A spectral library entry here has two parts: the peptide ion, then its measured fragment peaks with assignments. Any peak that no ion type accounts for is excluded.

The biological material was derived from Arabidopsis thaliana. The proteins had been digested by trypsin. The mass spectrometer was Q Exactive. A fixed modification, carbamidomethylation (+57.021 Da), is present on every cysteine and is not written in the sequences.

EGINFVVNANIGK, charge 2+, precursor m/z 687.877
120.082 71 immonium F
129.103 34 y1-H2O
130.087 12 y1-NH3
147.113 16 y1
169.061 13 b2-H2O
186.088 13 int(NA)
187.073 47 b2
204.136 37 y2
228.134 24 int(IN)
234.125 17 int(NF-CO)
262.120 21 int(NF)
282.147 23 b3-H2O
285.158 14 int(GIN)
317.219 21 y3
361.188 16 int(NFV)
396.190 33 b4-H2O
399.199 18 int(VNAN)
431.262 28 y4
502.307 25 y5
543.259 45 b5-H2O
544.254 19 b5-NH3
616.345 56 y6
715.413 100 y7
814.486 81 y8
961.547 42 y9
1075.596 37 y10
ID confidence: 0.99

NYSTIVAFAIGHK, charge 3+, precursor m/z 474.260
120.082 100 immonium F
129.103 9 y1-H2O
130.087 6 y1-NH3
136.076 16 immonium Y
147.113 9 y1
250.120 15 a2
278.114 3 b2
341.193 9 y3
454.278 8 y4
525.316 14 y5
672.381 8 y6
743.421 17 y7
ID confidence: 0.99

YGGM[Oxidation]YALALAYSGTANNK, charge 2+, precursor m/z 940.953
129.103 34 y1-H2O
136.077 53 immonium Y
147.114 22 y1
185.129 20 int(AL)
261.158 18 y2
262.086 18 int(GGM[Oxidation])
278.114 39 b3
375.203 31 y3
425.151 49 b4
446.241 33 y4
595.256 55 b6-CH4SO
604.310 39 y6
659.251 21 b6
691.345 75 y7
779.377 23 b8-CH4SO
854.406 82 y8
925.443 100 y9
1038.528 85 y10
1109.565 100 y11
1222.650 70 y12
1293.687 45 y13
ID confidence: 0.99